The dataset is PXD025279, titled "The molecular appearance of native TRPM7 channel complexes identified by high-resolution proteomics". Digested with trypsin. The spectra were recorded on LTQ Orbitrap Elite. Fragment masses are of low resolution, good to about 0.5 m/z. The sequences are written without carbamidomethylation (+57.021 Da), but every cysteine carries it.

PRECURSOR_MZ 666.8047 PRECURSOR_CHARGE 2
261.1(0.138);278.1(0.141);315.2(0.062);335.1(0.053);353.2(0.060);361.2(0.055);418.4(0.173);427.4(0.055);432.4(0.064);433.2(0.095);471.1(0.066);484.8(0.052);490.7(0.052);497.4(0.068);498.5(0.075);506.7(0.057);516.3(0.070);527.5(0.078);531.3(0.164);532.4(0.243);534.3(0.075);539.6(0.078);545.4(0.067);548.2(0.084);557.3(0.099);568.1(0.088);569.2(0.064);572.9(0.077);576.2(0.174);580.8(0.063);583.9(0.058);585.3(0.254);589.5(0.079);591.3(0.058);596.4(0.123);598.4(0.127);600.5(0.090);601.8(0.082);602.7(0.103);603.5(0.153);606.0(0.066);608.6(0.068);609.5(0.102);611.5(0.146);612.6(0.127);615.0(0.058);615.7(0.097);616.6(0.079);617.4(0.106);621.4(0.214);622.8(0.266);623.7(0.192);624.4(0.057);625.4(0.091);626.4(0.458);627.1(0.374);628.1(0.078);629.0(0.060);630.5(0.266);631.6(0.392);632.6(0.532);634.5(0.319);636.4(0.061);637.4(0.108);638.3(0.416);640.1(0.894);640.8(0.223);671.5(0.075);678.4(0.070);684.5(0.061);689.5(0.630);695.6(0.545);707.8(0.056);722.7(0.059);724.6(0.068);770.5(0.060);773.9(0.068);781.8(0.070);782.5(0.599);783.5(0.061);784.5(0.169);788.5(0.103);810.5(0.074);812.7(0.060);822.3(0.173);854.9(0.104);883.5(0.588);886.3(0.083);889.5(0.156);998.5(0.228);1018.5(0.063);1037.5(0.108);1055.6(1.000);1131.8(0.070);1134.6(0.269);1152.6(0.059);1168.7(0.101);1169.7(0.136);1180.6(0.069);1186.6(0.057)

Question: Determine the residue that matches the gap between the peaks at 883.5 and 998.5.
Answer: Observed difference: 115.0. Matching residue: aspartate (D). Residue mass: 115.0.

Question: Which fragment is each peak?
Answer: [(418.4, "y4+"), (532.4, "y5+"), (695.6, "y6+"), (782.5, "y7+"), (883.5, "y8+"), (998.5, "y9+"), (1055.6, "y10+"), (1169.7, "y11+"), (585.3, "y11++"), (278.1, "b2+"), (335.1, "b3+"), (638.3, "b6+"), (1186.6, "b11+"), (678.4, "y6-NH3+"), (1037.5, "y10-H2O+"), (1152.6, "y11-NH3+"), (433.2, "b4-NH3+"), (534.3, "b5-NH3+")]

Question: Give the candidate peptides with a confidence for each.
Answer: YNGDTSYNSALK
Chance of being right: 0.99